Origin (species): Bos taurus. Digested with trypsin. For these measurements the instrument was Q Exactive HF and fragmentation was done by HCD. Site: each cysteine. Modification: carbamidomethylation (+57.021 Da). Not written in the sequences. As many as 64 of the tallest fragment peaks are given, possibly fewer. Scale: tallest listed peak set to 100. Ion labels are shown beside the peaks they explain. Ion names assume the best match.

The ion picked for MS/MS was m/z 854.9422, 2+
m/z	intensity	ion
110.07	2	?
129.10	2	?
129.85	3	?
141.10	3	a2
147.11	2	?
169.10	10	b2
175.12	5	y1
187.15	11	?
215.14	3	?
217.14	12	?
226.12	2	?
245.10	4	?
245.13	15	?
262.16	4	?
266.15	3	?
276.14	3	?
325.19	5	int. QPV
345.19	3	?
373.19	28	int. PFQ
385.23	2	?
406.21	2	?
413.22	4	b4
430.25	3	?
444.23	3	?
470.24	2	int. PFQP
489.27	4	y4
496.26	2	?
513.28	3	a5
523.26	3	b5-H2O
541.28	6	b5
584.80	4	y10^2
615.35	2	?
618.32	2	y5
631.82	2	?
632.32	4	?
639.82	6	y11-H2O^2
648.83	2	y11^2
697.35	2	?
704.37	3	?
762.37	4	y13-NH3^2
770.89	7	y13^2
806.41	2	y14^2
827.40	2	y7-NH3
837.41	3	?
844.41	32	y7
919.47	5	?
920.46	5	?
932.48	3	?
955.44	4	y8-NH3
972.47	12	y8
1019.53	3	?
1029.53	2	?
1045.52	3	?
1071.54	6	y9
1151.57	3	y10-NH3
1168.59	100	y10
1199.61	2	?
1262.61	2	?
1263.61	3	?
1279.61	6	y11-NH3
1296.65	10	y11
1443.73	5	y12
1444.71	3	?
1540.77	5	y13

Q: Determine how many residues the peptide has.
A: Length: 15 residues.

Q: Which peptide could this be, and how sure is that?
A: PAPFQPVQPEESQVR (prob. 99%)

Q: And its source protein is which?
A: Alpha-2-macroglobulin like 1 (A2ML1, F1MB32), residues 720 to 734.

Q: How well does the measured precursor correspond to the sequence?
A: Theoretical m/z 854.9363; mass error +6.9 ppm.

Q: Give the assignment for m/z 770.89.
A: The signal at m/z 770.89 corresponds to y13^2, namely the last 13 residues (PFQPVQPEESQVR), charge 2+.

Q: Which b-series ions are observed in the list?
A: b2, b4 and b5.